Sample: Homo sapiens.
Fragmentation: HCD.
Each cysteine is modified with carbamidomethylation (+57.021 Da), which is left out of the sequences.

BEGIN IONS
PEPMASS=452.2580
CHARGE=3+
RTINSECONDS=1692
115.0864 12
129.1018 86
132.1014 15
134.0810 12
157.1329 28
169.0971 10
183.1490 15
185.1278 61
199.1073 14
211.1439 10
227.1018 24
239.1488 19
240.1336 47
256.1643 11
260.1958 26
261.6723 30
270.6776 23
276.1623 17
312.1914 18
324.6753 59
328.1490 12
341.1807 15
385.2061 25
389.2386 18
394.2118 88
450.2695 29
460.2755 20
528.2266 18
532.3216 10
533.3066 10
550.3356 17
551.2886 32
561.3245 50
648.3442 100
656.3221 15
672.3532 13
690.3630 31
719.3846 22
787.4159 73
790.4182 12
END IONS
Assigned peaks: 132.1014 is y1 +L; 260.1958 is y2 +K; 389.2386 is y3 +E; 460.2755 is y4 +A; 561.3245 is y5 +T; 690.3630 is y6 +E; 787.4159 is y7 +P; 394.2118 is y7++; 672.3532 is y6-H2O; 385.2061 is y7-H2O++; 239.1488 is b2-H2O; 240.1336 is b2-NH3; 169.0971 is b3-NH3++; 450.2695 is b4-NH3; 550.3356 is b5-H2O; 276.1623 is b5-NH3++; 183.1490 is PI-CO internal; 199.1073 is TP internal; 211.1439 is PI internal; 227.1018 is PE internal; 312.1914 is PIT internal; 328.1490 is TPE internal; 528.2266 is PETAE internal; 656.3221 is PETAEK internal
Putative peptide: QKPITPETAEKL [99%]
Chemical formula: C60H103N15O20
Precursor error: +1.3 ppm
Explained intensity: 54%
Source protein: Cell division control protein 42 homolog (CDC42, P60953)
Location: 134-145
Taxon: Homo sapiens
Order taken from the database: Q1-T5